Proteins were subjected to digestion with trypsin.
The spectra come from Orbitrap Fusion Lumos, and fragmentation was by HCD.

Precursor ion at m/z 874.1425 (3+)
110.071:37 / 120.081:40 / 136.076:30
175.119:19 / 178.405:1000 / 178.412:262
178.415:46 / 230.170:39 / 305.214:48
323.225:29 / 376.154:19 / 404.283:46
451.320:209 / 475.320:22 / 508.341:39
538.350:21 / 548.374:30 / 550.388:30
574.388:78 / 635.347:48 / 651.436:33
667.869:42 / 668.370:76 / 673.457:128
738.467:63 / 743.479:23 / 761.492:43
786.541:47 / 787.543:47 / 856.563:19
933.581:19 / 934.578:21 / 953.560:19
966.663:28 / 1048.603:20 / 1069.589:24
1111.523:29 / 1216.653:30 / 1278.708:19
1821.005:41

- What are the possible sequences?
  [TMTpro]-VAVVLM[Oxidation]DTQGAFDSQSTVK[TMTpro] (prob. 99%)

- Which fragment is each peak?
  - y1, 451.320
- y2, 550.388
- y3, 651.436
- y4, 738.467
- y6, 953.560
- b1, 404.283
- b2, 475.320
- b3, 574.388
- b4, 673.457
- b5, 786.541
- b6, 933.581
- b7, 1048.603
- internal-LM[Oxidation]D, 376.154
- F immonium, 120.081
- intact tag, 305.214
- b5 isotope, 787.543
- b6 isotope, 934.578

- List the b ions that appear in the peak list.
  b1, b2, b3, b4, b5, b6 and b7.

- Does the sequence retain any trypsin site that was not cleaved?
  Count: 0.